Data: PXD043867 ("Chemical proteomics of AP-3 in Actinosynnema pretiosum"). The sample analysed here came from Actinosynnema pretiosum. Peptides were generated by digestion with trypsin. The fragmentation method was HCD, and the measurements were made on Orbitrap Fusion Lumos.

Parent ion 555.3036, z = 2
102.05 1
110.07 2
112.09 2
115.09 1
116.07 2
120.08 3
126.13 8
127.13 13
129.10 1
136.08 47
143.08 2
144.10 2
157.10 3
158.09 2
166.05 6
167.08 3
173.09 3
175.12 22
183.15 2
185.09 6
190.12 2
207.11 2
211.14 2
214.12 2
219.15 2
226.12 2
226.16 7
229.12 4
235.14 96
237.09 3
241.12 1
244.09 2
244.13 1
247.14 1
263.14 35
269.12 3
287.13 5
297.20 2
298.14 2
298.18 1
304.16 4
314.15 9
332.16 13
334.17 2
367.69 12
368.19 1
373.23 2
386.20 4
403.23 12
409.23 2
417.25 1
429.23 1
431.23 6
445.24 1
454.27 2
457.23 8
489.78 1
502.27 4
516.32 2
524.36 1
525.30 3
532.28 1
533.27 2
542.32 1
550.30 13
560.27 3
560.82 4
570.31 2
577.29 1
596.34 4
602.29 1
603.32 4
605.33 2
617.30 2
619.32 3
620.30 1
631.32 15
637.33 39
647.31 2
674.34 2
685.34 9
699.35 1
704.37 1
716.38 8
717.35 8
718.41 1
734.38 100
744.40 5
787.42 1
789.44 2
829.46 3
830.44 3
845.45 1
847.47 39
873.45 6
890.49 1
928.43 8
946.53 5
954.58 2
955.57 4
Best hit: YVLPSFVER
Estimated confidence: near certain
Modified residues: none | Elemental formula: C53H80N12O14 | Mass error: +0.9 ppm | Intensity explained: 74% | Cleavages seen: 8 of 8 | Protein's organism: Actinosynnema pretiosum | Observed mass: 1108.593 Da | Order taken from the database: none
Peak assignments:
mz,ion
102.05,E immonium
112.09,R-NH3 immonium
120.08,F immonium
136.08,Y immonium
157.10,internal-PS-CO
158.09,y1-NH3
167.08,internal-PS-H2O
175.12,y1
183.15,internal-LP-CO
185.09,internal-PS
211.14,internal-LP
219.15,internal-FV-CO
229.12,internal-VE
235.14,a2
247.14,internal-FV
263.14,b2
287.13,y2-NH3
298.18,internal-LPS
304.16,y2
314.15,internal-PSF-H2O
332.16,internal-PSF
334.17,internal-SFV
367.69,y6 2+
386.20,y3-NH3
403.23,y3
431.23,internal-PSFV
445.24,internal-LPSF
533.27,y4-NH3
550.30,y4
560.27,internal-PSFVE
619.32,y5-H2O
620.30,y5-NH3
637.33,y5
716.38,y6-H2O
717.35,y6-NH3
734.38,y6
829.46,y7-H2O
830.44,y7-NH3
847.47,y7
946.53,y8